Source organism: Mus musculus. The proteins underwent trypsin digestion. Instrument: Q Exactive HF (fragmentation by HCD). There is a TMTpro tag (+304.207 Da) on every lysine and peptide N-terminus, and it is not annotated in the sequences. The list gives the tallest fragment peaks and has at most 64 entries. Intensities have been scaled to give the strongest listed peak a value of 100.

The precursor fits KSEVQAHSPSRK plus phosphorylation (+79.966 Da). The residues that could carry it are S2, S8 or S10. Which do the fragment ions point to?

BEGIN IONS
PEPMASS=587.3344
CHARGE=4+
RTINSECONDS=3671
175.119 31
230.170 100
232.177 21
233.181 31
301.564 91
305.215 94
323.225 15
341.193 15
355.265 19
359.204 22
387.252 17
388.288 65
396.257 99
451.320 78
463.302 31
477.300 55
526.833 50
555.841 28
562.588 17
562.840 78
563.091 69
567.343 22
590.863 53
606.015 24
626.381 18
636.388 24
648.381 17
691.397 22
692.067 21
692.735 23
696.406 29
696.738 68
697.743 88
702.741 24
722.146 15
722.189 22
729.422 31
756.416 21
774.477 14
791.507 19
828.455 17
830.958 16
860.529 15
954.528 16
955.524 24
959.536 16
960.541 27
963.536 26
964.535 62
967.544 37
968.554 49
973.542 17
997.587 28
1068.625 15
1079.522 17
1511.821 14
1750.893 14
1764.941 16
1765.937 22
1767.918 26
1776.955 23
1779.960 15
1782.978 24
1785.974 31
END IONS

Supporting ion data: y4^2 at 396.257 and y4 at 791.507. Fit: S8, not S10. Putting the modification on S8 matches b3^2 at 477.300, b4^2 at 526.833 and b5^2 at 590.863; putting it on S2 does not. The site of modification is S8; the peptide is KSEVQAHS(ph)PSRK.

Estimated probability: 99%
Ions assigned:
396.257: y4^2
305.215: cleaved tag
562.840: parent-98^4
451.320: y1
563.091: parent-98^4 13C
477.300: b3^2
590.863: b5^2
526.833: b4^2
729.422: b8-98^2
997.587: y6-98
756.416: y11-98^2
791.507: y4
626.381: b6^2
648.381: y9-98^2
387.252: y4-18^2
860.529: y5-98
341.193: internal PSR
1068.625: y7-98
774.477: y4-17
1511.821: y11-98